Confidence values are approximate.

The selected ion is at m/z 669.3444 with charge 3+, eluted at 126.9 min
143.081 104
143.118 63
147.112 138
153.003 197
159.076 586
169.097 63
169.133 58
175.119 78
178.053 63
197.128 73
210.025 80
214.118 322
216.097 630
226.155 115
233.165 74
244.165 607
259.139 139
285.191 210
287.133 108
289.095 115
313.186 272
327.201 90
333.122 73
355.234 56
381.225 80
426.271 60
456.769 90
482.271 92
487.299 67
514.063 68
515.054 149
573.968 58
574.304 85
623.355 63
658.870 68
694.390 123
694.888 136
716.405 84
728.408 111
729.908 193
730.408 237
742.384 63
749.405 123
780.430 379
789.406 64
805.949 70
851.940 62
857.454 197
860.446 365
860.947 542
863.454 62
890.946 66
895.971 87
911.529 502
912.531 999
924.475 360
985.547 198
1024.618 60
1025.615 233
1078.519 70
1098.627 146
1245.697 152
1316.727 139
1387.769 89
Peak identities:
216.097,b3+
244.165,y2+
159.076,b2+
860.947,y15++ 13C
780.430,y14++
860.446,y15++
924.475,y17++
730.408,y13++ 13C
985.547,y8+
857.454,y7+
729.908,y13++
1245.697,y10+
1098.627,y9+
259.139,a4+
1316.727,y11+
147.112,y1+
694.888,y12++ 13C
694.390,y12++
226.155,y2-H2O+
289.095,int GAC[Carbamidomethyl]
728.408,y6+
287.133,b4+
482.271,y4+
1387.769,y12+
895.971,y16++
381.225,y3+
333.122,int AC[Carbamidomethyl]T
658.870,y11++
623.355,y10++
851.940,y15-NH3++
Interpretation: SAGAC[Carbamidomethyl]TAAAFLKEFVTHPK
Certainty: 0.99
Close rivals: nothing close
PTMs: carbamidomethylation on C5; Formula: C90H140N24O26S; Error: +1.1 ppm; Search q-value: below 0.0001; Protein: Cytosol aminopeptidase (LAP3, P28838); Position in protein: 458-476; Observed mass: 2005.011 Da; Order taken from the database: S1-A2, F14-V15
Probable second peptide in the scan: AAAVLPVLDLAQR (2+, m/z 668.90): b2+ 143.081, y1+ 175.119, b3+ 214.118, b4+ 313.186, b5+ 426.271, y4+ 487.299, y8+ 911.529, y9+ 1024.618

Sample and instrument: Species listed for the study: Homo sapiens and Mus musculus. The digest was prepared with trypsin. Instrument = Q Exactive.